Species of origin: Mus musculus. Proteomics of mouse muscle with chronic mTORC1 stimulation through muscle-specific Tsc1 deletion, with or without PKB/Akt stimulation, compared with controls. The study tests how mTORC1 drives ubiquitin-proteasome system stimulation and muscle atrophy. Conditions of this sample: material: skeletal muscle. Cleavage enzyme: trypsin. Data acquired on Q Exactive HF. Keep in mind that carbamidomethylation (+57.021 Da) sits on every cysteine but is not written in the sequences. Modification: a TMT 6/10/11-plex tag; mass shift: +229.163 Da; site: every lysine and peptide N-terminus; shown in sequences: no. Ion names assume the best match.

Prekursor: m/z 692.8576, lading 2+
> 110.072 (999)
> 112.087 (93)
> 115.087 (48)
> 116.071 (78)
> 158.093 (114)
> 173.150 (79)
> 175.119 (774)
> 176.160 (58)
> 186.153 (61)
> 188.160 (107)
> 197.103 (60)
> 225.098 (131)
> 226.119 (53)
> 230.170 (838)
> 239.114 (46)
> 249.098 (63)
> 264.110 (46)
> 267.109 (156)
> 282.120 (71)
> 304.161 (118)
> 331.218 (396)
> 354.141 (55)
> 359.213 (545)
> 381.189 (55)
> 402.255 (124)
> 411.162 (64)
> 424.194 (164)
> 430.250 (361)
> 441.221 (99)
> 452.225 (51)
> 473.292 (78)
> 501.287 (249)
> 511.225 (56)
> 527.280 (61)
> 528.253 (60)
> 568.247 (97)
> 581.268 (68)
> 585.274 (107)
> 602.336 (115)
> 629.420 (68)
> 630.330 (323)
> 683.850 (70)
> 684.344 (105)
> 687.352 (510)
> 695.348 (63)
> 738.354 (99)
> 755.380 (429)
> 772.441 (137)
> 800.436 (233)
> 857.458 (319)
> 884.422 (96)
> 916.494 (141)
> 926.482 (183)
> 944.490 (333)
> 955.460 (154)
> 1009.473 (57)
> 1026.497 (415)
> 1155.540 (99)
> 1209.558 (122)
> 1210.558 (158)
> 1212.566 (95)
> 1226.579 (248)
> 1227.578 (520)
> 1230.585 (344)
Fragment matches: 175.119: y1 +R; 304.161: y2 +E; 441.221: y3 +H; 528.253: y4 +S; 585.274: y5 +G; 755.380: y7 +GL; 884.422: y8 +E; 955.460: y9 +A; 1026.497: y10 +A; 359.213: b1 +E; 430.250: b2 +A; 501.287: b3 +A; 630.330: b4 +E; 687.352: b5 +G; 800.436: b6 +L; 857.458: b7 +G; 944.490: b8 +S; 158.093: y1-17; 424.194: y3-17; 511.225: y4-17; 568.247: y5-17; 738.354: y7-17; 1009.473: y10-17; 926.482: b8-18; 331.218: a1; 402.255: a2; 473.292: a3; 602.336: a4; 772.441: a6; 916.494: a8; 683.850: prec-18^2; 684.344: prec-17^2; 197.103: int SH-28; 225.098: int SH; 239.114: int HE-28; 249.098: int HE-18; 264.110: int GSH-18; 267.109: int HE; 282.120: int GSH; 354.141: int SHE; 411.162: int GSHE; 110.072: imm H; 112.087: imm R-17; 230.170: whole tag
Possible sequences: {"EAAEGLGSHER": 0.99}
PTMs: only the fixed ones | Formula: C54[13C]4H94N17[15N]O21 | Calculated monoisotopic mass: 1383.6945 Da | Error: +4.4 ppm | Share of listed intensity explained: 80% | Backbone bonds with an ion: 10 of 10 | Source protein: Calpain-2 catalytic subunit (Capn2, O08529) | Protein positions: 13-23 | Taxon: Mus musculus